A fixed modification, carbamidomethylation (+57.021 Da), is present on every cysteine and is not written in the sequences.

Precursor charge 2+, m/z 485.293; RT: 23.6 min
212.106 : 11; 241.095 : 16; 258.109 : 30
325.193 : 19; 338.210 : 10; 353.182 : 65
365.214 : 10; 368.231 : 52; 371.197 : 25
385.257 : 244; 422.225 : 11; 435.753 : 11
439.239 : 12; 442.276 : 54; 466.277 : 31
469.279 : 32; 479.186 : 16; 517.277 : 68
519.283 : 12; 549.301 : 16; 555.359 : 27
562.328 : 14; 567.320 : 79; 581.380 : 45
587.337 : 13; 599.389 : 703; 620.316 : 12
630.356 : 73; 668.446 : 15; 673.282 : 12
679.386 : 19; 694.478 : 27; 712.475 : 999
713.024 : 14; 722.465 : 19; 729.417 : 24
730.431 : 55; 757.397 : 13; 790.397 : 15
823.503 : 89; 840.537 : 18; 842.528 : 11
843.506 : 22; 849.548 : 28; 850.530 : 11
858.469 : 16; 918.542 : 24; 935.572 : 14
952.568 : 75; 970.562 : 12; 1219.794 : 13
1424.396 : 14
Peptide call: EQLLTPLR
Confidence: very strong
Modified residues: none; Chemical formula: C43H76N12O13; Monoisotopic mass: 968.5655 Da; Stretches of unproven order: L4-T5, P6-R8
Identified fragments:
  258.109 b2
  353.182 b3-H2O
  368.231 y3-NH3
  371.197 b3
  385.257 y3
  469.279 y4-NH3
  567.320 b5-H2O
  581.380 y5-H2O
  599.389 y5
  712.475 y6
  823.503 y7-NH3
  840.537 y7

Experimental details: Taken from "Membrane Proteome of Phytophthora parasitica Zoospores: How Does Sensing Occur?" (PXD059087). Material from Phytophthora nicotianae was analysed. The sample: material: zoospore flagella membrane fraction; time: zoospore stage; medium: V8 liquid medium, then 2% water agar for 7 days, zoospores released in water; extract: membrane-enriched (Mem-PER), SDS-PAGE gel band in-gel tryptic digest. Protease for the digest: trypsin. Source instrument: timsTOF Pro.